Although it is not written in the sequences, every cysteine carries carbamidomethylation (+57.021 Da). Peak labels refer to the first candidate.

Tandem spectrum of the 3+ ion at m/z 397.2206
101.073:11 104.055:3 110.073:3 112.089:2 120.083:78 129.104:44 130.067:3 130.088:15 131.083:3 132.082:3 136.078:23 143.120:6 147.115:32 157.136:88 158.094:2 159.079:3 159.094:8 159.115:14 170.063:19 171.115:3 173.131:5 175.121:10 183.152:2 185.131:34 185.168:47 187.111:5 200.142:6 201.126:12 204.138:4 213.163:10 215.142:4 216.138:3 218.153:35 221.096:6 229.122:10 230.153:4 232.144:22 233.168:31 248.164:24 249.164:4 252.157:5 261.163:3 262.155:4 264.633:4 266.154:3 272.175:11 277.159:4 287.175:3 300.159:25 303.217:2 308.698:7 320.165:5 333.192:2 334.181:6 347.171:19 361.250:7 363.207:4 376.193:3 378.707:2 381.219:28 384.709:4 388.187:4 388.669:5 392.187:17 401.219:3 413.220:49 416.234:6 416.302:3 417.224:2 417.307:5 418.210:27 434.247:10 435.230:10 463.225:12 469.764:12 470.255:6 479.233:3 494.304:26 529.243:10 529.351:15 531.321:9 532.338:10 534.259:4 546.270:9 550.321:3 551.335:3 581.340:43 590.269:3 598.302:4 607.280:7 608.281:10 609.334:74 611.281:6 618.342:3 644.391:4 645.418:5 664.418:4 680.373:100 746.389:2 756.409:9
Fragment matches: 175.121 y1 +R, 232.144 y2 +G, 347.171 y3 +N[Deamidated], 418.210 y4 +A, 546.270 y5 +Q, 756.409 y7 +PL, 378.707 y7^2, 159.079 b2 +AS, 287.175 b3 +K, 434.247 b4 +F, 266.154 b5^2 +P, 644.391 b6 +L, 158.094 y1-NH3, 529.243 y5-NH3, 416.234 b4-H2O, 131.083 a2, 101.073 Imm-Q, 112.089 Imm-R-NH3, 120.083 Imm-F
Best hit: ASKFPLQAN[Deamidated]GR
Certainty: confident, 98%
PTMs: deamidation on N9
Chemical formula: C52H84N16O16
Calculated monoisotopic mass: 1188.6251 Da
Error: +12.5 ppm
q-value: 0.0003
Protein match: Dihydrolipoyl dehydrogenase (lpdA, A0A7Z8G4T7)
Residues whose order the peaks leave open: A1-S2

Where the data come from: The sample: material: bacterial cells; medium: meat simulation medium; time: exponential growth phase. The digestion used trypsin. The fragmentation method was HCD, and the measurements were made on Q Exactive HF-X.